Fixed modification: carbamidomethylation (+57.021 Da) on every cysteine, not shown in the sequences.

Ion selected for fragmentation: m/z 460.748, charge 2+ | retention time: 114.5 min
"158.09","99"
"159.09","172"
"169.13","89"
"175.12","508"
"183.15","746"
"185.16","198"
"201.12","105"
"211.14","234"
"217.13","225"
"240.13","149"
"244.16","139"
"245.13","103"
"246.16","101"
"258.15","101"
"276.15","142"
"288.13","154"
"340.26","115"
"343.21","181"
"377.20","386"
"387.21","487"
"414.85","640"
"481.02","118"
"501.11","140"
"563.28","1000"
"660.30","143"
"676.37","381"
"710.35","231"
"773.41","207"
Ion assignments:
563.28: y4
183.15: int. PI-CO
387.21: y6²⁺
377.20: y3
676.37: y5
211.14: int. PI
217.13: a2
773.41: y6
159.09: immonium W
288.13: int. WT
276.15: y2
245.13: b2
258.15: y2-H2O
Match: FPIWTEK, 0.99
PTMs: none
Chemical formula: C46H65N9O11
Explained intensity: 59%
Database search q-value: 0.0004
Measured neutral mass: 919.481 Da

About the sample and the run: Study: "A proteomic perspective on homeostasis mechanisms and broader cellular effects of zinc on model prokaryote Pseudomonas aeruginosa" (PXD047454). The specimen is from Pseudomonas aeruginosa PAO1. The sample: material: cells; medium: M9 minimal medium; time: 16 h (mid-log phase). Proteins were proteolysed with trypsin. Source instrument: Q Exactive.